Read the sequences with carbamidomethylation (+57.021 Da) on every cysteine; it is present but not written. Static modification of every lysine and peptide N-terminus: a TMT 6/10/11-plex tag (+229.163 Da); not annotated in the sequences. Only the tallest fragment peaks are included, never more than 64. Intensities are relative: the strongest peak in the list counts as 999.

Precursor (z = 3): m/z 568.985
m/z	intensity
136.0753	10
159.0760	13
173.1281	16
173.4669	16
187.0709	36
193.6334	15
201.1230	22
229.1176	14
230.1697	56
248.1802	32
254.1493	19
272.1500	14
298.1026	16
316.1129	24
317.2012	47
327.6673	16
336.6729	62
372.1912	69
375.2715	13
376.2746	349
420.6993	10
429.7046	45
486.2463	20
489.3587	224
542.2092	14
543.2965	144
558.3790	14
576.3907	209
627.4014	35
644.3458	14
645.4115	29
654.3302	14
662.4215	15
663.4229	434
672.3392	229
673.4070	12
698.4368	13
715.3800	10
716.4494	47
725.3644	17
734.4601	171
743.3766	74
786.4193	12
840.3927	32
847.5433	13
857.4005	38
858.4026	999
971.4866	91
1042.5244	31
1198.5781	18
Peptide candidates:
1) SPEEADLASSLK, near certain, 99%
Modified residues: only the fixed ones | Chemical formula: C68[13C]8H127N15[15N]2O26 | Matched intensity: 88% | Bonds covered: 10 of 11 | From protein: Putative carbohydrate binding protein (CTHT_0054770, G0SBU0) | Residues: 540-551 | Taxon: Chaetomium thermophilum | Measured neutral mass: 1703.933 Da
Fragment assignments:
  376.27 y1
  489.36 y2
  576.39 y3
  663.42 y4
  734.46 y5
  847.54 y6
  317.20 b1
  543.30 b3
  672.34 b4
  743.38 b5
  858.40 b6
  971.49 b7
  1042.52 b8
  558.38 y3-H2O
  645.41 y4-H2O
  716.45 y5-H2O
  654.33 b4-H2O
  725.36 b5-H2O
  840.39 b6-H2O
  1198.58 b10-H2O
  644.35 a4
  715.38 a5
  159.08 internal AS
  173.13 internal SL-CO
  187.07 internal AD
  201.12 internal SL
  229.12 internal DL
  298.10 internal EAD-H2O
  316.11 internal EAD
  542.21 internal PEEAD
  230.17 tag ion

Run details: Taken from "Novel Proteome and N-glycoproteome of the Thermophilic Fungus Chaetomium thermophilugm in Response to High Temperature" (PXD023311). Source species: Thermochaetoides thermophila. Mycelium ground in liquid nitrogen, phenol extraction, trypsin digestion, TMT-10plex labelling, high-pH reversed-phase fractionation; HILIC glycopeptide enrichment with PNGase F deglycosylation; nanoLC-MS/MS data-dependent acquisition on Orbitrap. Sample conditions: strain: CGMCC 3.17990; material: mycelium; medium: CCM medium; time: 3 days growth; temperature: 30, 50 and 55 °C mixed in one TMT set; fraction: 9. Proteins were proteolysed with trypsin. Data were collected with HCD fragmentation on Q Exactive Plus.